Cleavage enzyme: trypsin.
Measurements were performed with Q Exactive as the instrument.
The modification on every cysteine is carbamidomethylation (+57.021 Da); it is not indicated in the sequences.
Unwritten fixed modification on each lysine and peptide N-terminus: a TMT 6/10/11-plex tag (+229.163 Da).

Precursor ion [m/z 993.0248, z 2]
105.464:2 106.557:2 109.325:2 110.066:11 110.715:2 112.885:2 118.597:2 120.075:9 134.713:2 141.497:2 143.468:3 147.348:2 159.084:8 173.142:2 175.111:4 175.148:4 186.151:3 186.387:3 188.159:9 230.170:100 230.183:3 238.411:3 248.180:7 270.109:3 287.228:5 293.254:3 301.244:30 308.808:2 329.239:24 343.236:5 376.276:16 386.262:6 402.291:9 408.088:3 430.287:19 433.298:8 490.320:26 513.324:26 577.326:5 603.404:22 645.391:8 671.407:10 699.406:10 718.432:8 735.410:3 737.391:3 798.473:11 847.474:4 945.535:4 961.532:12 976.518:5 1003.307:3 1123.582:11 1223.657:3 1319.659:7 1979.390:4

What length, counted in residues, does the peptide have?
13 amino acid residues.

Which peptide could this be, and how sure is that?
1. VTM(ox)WVFEEDIGGK - 99%

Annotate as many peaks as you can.
376.276 is y1 | 433.298 is y2 | 490.320 is y3 | 603.404 is y4 | 718.432 is y5 | 847.474 is y6 | 976.518 is y7 | 1123.582 is y8 | 329.239 is b1 | 430.287 is b2 | 577.326 is b3 | 513.324 is b3-CH4SO | 699.406 is b4-CH4SO | 798.473 is b5-CH4SO | 945.535 is b6-CH4SO | 301.244 is a1 | 402.291 is a2 | 230.170 is intact tag

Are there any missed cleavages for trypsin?
Missed sites: 0.

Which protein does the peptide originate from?
Glycerol-3-phosphate dehydrogenase [NAD(+)], cytoplasmic (GPD1, P21695), residues 36 to 48.

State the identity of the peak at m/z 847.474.
m/z 847.474 is y6: the last 6 residues (EDIGGK), charge 1+.